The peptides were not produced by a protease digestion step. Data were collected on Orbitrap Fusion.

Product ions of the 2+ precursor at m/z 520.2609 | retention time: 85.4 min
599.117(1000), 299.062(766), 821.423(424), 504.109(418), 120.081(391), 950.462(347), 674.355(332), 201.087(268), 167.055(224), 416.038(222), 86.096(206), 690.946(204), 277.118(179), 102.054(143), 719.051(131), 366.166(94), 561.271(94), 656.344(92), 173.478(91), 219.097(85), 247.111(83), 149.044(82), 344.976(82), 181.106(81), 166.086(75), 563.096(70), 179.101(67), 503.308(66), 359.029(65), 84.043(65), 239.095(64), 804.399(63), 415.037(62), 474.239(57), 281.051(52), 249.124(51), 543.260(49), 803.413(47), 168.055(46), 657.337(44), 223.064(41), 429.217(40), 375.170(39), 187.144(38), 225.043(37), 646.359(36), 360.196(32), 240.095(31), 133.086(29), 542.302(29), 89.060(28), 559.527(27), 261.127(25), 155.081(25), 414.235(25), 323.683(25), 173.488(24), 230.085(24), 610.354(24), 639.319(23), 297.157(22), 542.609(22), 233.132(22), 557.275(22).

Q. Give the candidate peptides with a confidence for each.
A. VM[Oxidation]INSIFEA (prob. 99%)

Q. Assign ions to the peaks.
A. {"86.096": "Imm-L/I", "102.054": "Imm-E", "120.081": "Imm-F", "201.087": "y2-18", "219.097": "y2", "247.111": "b2", "360.196": "b3", "366.166": "y3", "375.170": "int. M[Oxidation]IN", "474.239": "b4", "543.260": "b5-18", "561.271": "b5", "610.354": "b6-64", "646.359": "a6", "656.344": "b6-18", "674.355": "b6", "803.413": "b7-18", "804.399": "b7-17", "821.423": "b7", "950.462": "b8"}

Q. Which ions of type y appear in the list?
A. y2 and y3.

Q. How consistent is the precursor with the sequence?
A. Against the calculated m/z of 520.2601, the error is +1.6 ppm.

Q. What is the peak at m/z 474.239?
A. Peak at m/z 474.239, assigned b4: the first 4 residues (VMIN), charge 1+.